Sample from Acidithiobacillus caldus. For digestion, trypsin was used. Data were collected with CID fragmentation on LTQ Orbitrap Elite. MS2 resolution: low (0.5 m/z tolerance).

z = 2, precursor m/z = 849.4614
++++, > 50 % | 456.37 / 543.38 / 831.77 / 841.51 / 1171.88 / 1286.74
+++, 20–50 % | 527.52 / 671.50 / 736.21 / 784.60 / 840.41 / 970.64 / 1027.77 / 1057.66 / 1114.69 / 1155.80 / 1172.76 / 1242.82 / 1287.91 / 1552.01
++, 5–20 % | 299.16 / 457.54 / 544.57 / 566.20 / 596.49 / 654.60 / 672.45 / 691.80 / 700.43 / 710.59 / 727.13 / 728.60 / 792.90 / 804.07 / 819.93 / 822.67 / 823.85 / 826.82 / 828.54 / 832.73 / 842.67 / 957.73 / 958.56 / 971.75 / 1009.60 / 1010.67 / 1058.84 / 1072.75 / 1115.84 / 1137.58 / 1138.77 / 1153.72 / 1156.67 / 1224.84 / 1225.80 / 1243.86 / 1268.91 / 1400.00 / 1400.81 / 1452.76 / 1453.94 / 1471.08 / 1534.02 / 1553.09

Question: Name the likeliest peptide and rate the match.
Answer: INALDGGSEGLQSPIVK, 0.99

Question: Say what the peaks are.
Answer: 456.37: y4, 543.38: y5, 671.50: y6, 784.60: y7, 841.51: y8, 970.64: y9, 1057.66: y10, 1114.69: y11, 1171.88: y12, 1286.74: y13, 1400.00: y14, 1471.08: y15, 736.21: y15²⁺, 792.90: y16²⁺, 299.16: b3, 527.52: b5, 728.60: b8, 1027.77: b11, 1155.80: b12, 1242.82: b13, 1452.76: b15, 1552.01: b16, 654.60: y6-NH3, 1153.72: y12-H2O, 566.20: b6-H2O, 1009.60: b11-H2O, 1137.58: b12-H2O, 1534.02: b16-H2O, 700.43: y14²⁺ or a8, 840.41: prec-H2O²⁺, 457.54: y4 iso1, 544.57: y5 iso1, 672.45: y6 iso1, 842.67: y8 iso1, 971.75: y9 iso1, 1058.84: y10 iso1, 1115.84: y11 iso1, 1138.77: b12-H2O iso1, 1156.67: b12 iso1, 1172.76: y12 iso1, 1243.86: b13 iso1, 1287.91: y13 iso1, 1400.81: y14 iso1, 1553.09: b16 iso1